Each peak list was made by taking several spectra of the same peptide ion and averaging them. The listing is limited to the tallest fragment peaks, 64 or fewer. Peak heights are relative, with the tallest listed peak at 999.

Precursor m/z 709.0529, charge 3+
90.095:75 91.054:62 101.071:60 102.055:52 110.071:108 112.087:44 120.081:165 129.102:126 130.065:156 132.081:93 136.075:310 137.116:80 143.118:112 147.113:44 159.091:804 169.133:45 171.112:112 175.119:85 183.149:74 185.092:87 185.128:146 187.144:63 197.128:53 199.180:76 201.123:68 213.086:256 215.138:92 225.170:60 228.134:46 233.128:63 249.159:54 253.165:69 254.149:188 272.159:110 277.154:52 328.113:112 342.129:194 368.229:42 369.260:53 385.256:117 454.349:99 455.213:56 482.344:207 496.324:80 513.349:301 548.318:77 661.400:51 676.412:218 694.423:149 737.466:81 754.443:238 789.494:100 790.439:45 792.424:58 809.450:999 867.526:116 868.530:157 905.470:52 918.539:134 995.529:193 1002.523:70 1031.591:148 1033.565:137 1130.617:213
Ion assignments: 147.113 y1, 513.349 y4, 676.412 y5, 789.494 y6, 918.539 y7, 1033.565 y8, 1130.617 y9, 369.260 b3, 482.344 b4, 694.423 b6, 809.450 b7, 995.529 b8, 129.102 y1-H2O, 496.324 y4-NH3, 253.165 b2-NH3, 792.424 b7-NH3, 454.349 a4, 185.092 internal PD-CO, 213.086 internal PD, 249.159 internal LY-CO, 277.154 internal LY, 328.113 internal PDD, 342.129 internal PDE, 455.213 internal PDEL, 102.055 immonium E, 112.087 immonium R-NH3, 136.075 immonium Y, 159.091 immonium W
Candidates, best first: {"RLVLPDDWPDELYPLRK": "confident, 99%"}
Calculated mass: 2124.1368 Da
Cleavages seen: 11 of 16
Organism: Escherichia coli
Stretches of unproven order: R1-V3, P5-D6, P14-R16

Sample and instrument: Source species: Escherichia coli. The spectra were recorded with HCD fragmentation.